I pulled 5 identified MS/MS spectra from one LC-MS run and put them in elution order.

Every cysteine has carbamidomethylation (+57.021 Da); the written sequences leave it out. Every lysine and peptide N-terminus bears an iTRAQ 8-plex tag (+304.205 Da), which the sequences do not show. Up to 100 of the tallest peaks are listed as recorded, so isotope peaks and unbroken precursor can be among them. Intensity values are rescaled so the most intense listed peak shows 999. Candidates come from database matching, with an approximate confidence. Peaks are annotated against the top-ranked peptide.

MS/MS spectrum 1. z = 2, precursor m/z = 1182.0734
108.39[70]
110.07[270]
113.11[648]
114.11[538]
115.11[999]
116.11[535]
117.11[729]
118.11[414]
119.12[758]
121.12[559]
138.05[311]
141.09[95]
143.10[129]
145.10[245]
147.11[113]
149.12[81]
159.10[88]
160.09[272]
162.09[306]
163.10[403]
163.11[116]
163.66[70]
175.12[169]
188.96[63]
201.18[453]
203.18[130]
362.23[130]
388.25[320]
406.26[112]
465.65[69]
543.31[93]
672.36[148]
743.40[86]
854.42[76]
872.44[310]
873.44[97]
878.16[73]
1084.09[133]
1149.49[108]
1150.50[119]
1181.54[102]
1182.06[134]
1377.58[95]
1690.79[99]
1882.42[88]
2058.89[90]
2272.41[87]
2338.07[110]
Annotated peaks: 175.12 y1, 1149.49 y9, 1690.79 y14, 406.26 b1, 543.31 b2, 672.36 b3, 743.40 b4, 872.44 b5, 854.42 b5-H2O, 110.07 Imm-H, 113.11 reporter, 114.11 reporter, 115.11 reporter, 116.11 reporter, 117.11 reporter, 118.11 reporter, 119.12 reporter, 121.12 reporter, 873.44 b5+i, 1150.50 y9+i
Proposed sequence: THEAEIVEGENHTYCIR isolated at M+1
Chance of being right: 90%
Mods: only the fixed ones

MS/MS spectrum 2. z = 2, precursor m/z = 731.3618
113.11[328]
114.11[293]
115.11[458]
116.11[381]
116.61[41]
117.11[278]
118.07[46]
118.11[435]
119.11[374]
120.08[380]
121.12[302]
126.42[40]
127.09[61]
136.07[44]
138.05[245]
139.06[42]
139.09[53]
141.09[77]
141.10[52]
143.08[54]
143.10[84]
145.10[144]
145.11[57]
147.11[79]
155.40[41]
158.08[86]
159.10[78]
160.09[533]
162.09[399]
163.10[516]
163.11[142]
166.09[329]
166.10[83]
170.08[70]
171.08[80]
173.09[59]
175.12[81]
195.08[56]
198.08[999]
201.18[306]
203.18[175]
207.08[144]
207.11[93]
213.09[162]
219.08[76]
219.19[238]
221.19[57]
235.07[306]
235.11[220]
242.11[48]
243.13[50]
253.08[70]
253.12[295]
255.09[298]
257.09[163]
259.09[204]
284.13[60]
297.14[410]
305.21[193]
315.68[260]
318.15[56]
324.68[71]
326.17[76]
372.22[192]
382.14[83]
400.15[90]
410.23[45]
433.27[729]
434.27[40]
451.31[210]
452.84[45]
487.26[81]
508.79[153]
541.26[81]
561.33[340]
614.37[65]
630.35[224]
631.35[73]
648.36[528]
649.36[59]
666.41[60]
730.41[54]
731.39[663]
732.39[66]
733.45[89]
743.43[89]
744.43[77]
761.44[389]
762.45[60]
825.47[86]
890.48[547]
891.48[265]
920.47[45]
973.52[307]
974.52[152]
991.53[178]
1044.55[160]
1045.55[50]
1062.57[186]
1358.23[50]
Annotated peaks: 166.09 y1, 253.12 y2, 400.15 y3, 433.27 b1, 561.33 b2, 648.36 b3, 761.44 b4, 890.48 b5, 991.53 b6, 1062.57 b7, 235.11 y2-H2O, 382.14 y3-H2O, 630.35 b3-H2O, 743.43 b4-H2O, 973.52 b6-H2O, 1044.55 b7-H2O, 733.45 a4, 305.21 tag ion, 113.11 reporter, 114.11 reporter, 115.11 reporter, 116.11 reporter, 117.11 reporter, 118.11 reporter, 119.11 reporter, 121.12 reporter, 631.35 b3-H2O+i, 649.36 b3+i, 891.48 b5+i, 974.52 b6-H2O+i, 1045.55 b7-H2O+i
Proposed sequence: QQSLETAM[Oxidation]SF
Chance of being right: 99%
Mods: oxidation on M8 | Specificity: one end was not made by the enzyme

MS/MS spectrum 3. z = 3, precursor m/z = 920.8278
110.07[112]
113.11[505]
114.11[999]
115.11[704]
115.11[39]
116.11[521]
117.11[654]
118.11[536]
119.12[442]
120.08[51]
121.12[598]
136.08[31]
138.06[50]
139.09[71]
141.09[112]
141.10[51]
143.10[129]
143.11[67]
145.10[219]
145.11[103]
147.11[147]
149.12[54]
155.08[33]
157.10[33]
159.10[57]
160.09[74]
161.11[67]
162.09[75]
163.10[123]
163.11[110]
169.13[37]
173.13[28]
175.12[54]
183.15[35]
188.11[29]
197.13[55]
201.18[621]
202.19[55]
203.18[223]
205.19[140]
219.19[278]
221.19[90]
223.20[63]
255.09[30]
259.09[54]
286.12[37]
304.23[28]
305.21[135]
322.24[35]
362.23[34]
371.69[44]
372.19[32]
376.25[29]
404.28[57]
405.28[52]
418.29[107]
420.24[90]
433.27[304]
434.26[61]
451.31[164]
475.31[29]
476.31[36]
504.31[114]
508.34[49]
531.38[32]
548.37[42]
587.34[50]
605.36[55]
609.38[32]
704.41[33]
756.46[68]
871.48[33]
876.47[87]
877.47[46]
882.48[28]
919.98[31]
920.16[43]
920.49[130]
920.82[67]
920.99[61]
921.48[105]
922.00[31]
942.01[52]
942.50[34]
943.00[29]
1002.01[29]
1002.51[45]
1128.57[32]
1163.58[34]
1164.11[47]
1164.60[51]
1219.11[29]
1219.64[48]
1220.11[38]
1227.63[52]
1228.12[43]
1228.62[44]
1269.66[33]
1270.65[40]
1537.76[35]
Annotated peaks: 451.31 y1, 508.34 y2, 609.38 y3, 756.46 y4, 871.48 y5, 1269.66 y9, 942.01 y14²⁺, 1163.58 y19²⁺, 433.27 b1, 504.31 b2, 605.36 b3, 704.41 b4, 876.47 b6, 1002.01 b16²⁺, 587.34 b3-H2O, 405.28 a1, 476.31 a2, 920.16 precursor³⁺, 286.12 internal PGM, 305.21 tag ion, 113.11 reporter, 114.11 reporter, 115.11 reporter, 115.11 reporter, 116.11 reporter, 117.11 reporter, 118.11 reporter, 119.12 reporter, 121.12 reporter, 920.49 precursor³⁺+i, 920.82 precursor³⁺+2i, 942.50 y14²⁺+i, 943.00 y14²⁺+2i, 1002.51 b16²⁺+i
Proposed sequence: QATVGDINTERPGMLDFTGK isolated at M+2
Chance of being right: 99%
Mods: only the fixed ones

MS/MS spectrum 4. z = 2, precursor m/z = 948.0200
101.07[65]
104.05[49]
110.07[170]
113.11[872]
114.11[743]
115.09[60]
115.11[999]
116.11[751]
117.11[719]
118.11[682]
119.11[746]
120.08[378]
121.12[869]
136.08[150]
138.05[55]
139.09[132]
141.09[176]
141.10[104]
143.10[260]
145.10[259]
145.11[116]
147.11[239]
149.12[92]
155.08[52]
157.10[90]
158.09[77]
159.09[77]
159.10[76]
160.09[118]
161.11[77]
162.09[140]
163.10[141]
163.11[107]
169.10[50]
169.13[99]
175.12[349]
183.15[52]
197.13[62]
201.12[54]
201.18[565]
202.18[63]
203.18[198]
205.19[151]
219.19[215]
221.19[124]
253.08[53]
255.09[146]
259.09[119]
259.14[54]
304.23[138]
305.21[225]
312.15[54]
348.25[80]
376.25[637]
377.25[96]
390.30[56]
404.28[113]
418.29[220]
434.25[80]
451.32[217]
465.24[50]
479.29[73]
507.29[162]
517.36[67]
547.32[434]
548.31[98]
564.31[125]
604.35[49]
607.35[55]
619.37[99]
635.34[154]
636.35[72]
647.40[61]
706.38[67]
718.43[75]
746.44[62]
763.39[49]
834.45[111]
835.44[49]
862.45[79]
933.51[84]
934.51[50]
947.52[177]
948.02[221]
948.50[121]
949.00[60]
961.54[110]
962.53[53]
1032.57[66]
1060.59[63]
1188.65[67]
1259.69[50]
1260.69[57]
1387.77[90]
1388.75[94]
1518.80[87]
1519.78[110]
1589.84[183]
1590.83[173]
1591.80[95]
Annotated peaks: 175.12 y1, 547.32 y5, 763.39 y7, 862.45 y8, 961.54 y9, 1060.59 y10, 1188.65 y11, 1259.69 y12, 1387.77 y14, 1518.80 y15, 376.25 b1, 507.29 b2, 564.31 b3, 635.34 b4, 706.38 b5, 834.45 b6, 933.51 b7, 1032.57 b8, 158.09 y1-NH3, 259.14 y2-NH3, 348.25 a1, 479.29 a2, 607.35 a4, 947.52 precursor²⁺, 101.07 Imm-Q, 104.05 Imm-M, 305.21 tag ion, 113.11 reporter, 114.11 reporter, 115.11 reporter, 116.11 reporter, 117.11 reporter, 118.11 reporter, 119.11 reporter, 121.12 reporter, 377.25 b1+i, 636.35 b4+i, 835.44 b6+i, 934.51 b7+i, 948.02 precursor²⁺+i, 1260.69 y12+i
Proposed sequence: AMGAAQVVVTDLSATR isolated at M+1
Chance of being right: 99%
Mods: only the fixed ones

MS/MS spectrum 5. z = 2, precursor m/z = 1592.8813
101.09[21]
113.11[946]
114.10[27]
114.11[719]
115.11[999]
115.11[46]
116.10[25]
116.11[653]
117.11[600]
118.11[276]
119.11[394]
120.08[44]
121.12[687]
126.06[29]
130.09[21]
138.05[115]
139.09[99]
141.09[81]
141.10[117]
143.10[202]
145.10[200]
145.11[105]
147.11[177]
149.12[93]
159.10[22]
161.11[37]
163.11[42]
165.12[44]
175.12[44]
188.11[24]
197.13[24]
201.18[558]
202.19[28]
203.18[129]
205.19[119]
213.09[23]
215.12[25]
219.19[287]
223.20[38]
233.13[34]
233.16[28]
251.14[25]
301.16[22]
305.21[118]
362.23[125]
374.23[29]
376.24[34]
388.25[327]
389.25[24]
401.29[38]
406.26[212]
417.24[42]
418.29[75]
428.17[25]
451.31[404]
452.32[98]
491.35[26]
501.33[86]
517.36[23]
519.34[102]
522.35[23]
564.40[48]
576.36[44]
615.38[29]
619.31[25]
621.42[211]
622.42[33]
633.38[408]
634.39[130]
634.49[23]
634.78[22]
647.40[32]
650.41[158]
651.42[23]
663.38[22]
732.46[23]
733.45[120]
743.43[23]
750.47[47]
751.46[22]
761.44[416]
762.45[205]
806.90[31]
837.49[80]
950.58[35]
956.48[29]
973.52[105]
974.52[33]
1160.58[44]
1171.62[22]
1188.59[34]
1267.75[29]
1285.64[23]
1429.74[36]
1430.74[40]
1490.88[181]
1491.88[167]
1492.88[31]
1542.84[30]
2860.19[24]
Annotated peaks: 451.31 y1, 564.40 y2, 621.42 y3, 750.47 y4, 837.49 y5, 950.58 y6, 1267.75 y9, 406.26 b1, 519.34 b2, 633.38 b3, 761.44 b4, 973.52 b6, 1188.59 b8, 1429.74 b10, 1542.84 b11, 732.46 y4-H2O, 733.45 y4-NH3, 501.33 b2-H2O, 615.38 b3-H2O, 743.43 b4-H2O, 956.48 b6-NH3, 491.35 a2, 428.17 internal QPDS, 305.21 tag ion, 113.11 reporter, 114.10 reporter, 114.11 reporter, 115.11 reporter, 115.11 reporter, 116.10 reporter, 116.11 reporter, 117.11 reporter, 118.11 reporter, 119.11 reporter, 121.12 reporter, 452.32 y1+i, 622.42 y3+i, 762.45 b4+i, 974.52 b6+i, 1430.74 b10+i
Proposed sequence: TLNQPDSQLQLTTGNGLFLSEGLK isolated at M+2
Chance of being right: 85%
Close rivals: TLNQPDSQLQLTTGN[Deamidated]GLFLSEGLK isolated at M+1 (confidence 10%)
Deamidation and a 13C precursor both add about 1 Da.
Mods: only the fixed ones

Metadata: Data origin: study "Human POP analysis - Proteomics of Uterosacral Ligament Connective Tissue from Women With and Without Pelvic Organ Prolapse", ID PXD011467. Species of origin: Homo sapiens. Conditions of this sample: material: uterosacral ligament connective tissue. Digest: trypsin. Spectrometer: Q Exactive.